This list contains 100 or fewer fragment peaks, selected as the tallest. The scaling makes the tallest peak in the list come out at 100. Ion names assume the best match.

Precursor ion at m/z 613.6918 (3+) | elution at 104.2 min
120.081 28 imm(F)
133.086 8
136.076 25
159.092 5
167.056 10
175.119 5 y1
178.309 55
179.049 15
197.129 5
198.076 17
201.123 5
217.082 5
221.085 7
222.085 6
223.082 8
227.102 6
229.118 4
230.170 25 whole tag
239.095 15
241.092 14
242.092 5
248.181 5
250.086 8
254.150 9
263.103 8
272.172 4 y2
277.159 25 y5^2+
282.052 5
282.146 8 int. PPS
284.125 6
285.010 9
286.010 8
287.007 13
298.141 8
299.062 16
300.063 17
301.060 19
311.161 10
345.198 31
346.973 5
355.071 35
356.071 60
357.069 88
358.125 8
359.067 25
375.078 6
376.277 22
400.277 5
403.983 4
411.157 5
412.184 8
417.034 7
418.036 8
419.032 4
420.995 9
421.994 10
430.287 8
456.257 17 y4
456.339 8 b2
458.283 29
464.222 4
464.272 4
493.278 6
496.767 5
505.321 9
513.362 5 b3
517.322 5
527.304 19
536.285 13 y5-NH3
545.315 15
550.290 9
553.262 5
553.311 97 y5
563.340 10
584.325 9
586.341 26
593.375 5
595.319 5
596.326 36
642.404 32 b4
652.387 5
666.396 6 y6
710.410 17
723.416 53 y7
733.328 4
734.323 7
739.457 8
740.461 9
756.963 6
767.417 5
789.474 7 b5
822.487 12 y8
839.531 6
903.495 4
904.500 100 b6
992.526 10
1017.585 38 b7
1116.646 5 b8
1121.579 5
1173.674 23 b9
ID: (+229.16)-LLGEFDLVGIPPSPR
Match confidence: confident
Modifications: a TMT 6/10/11-plex tag on the N-terminus; Calculated monoisotopic mass: 1838.0505 Da; Backbone bonds with an ion: 12 of 14; Neutral mass: 1838.054 Da; Order taken from the database: L1-L2, P12-S13

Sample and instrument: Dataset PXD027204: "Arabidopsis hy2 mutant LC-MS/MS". The analysed material came from Arabidopsis thaliana. The study asks how the phytochromobilin synthase gene HY2 takes part in the salt stress response of Arabidopsis. Seedlings of wild type (Col-4) and the hy2 mutant were treated with 200 mM NaCl or water (mock) for 5 h. Proteins were compared by TMT6-labelled quantitative proteomics with peptide pre-fractionation. Sample details: strain: Col-4; material: seedlings; genotype: wild type; medium: half-strength Murashige and Skoog, 1% sucrose, agar; fraction: 5. Digestion of the proteins employed trypsin. Spectra were acquired by HCD fragmentation; the instrument was Orbitrap Fusion Lumos.